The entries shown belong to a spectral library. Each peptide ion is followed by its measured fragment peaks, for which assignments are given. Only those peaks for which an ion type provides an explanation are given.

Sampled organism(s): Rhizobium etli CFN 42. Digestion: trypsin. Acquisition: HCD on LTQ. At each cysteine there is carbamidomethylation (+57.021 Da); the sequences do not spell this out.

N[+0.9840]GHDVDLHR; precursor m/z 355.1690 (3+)
BEGIN PEAKS
110.072 [100] <H immonium>
112.087 [7] <R-NH3 immonium>
156.593 [26] <y(2) 2+>
158.093 [12] <y(1)-NH3>
167.094 [6] <int GH-CO>
175.119 [95] <y(1)>
195.088 [13] <int GH>
213.135 [22] <y(3) 2+>
251.151 [5] <int LH>
253.093 [11] <int HD>
282.120 [7] <a(3)>
294.169 [7] <y(2)-H2O>
310.116 [18] <b(3)>
312.179 [55] <y(2)>
407.132 [11] <b(4)-H2O>
425.143 [21] <b(4)>
425.263 [18] <y(3)>
467.190 [13] <int HDVD>
522.279 [9] <y(4)-H2O>
523.267 [5] <y(4)-NH3>
524.211 [15] <b(5)>
540.290 [72] <y(4)>
639.236 [7] <b(6)>
754.385 [9] <y(6)>
END PEAKS
Est. probability: 98%

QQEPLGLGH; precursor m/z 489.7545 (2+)
BEGIN PEAKS
110.072 [20] <H immonium>
156.077 [67] <y(1)>
195.088 [8] <y(2)-H2O>
213.099 [81] <y(2)>
239.114 [22] <b(2)-H2O>
240.098 [81] <b(2)-NH3>
257.125 [12] <b(2)>
268.166 [8] <int PLG>
297.175 [50] <y(6) 2+>
326.183 [15] <y(3)>
368.158 [29] <b(3)-H2O>
369.140 [15] <b(3)-NH3>
381.251 [6] <int PLGL>
383.205 [71] <y(4)>
386.168 [6] <b(3)>
438.271 [7] <int PLGLG>
466.194 [7] <b(4)-NH3>
480.750 [74] <precursor-H2O 2+>
496.289 [23] <y(5)>
593.342 [100] <y(6)>
635.316 [15] <b(6)-H2O>
704.375 [27] <y(7)-H2O>
722.382 [12] <y(7)>
748.400 [16] <b(7)-H2O>
805.422 [29] <b(8)-H2O>
END PEAKS
Est. probability: 99%

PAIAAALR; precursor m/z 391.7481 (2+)
BEGIN PEAKS
112.087 [1] <R-NH3 immonium>
115.087 [2] <int AA-CO>
141.103 [68] <a(2)>
143.082 [1] <int AA>
157.134 [7] <int AI-CO>
158.093 [5] <y(1)-NH3>
169.098 [88] <b(2)>
175.119 [32] <y(1)>
185.129 [6] <int AI>
214.119 [5] <int AAA>
256.166 [7] <int AIA>
271.177 [11] <y(2)-NH3>
282.182 [12] <b(3)>
288.203 [3] <y(2)>
325.224 [2] <a(4)>
327.203 [9] <int AIAA>
342.214 [7] <y(3)-NH3>
353.219 [4] <b(4)>
359.241 [7] <y(3)>
413.251 [4] <y(4)-NH3>
430.278 [31] <y(4)>
484.289 [4] <y(5)-NH3>
495.294 [1] <b(6)>
501.315 [94] <y(5)>
597.374 [3] <y(6)-NH3>
614.399 [100] <y(6)>
668.413 [1] <y(7)-NH3>
685.437 [99] <y(7)>
END PEAKS
Est. probability: 99%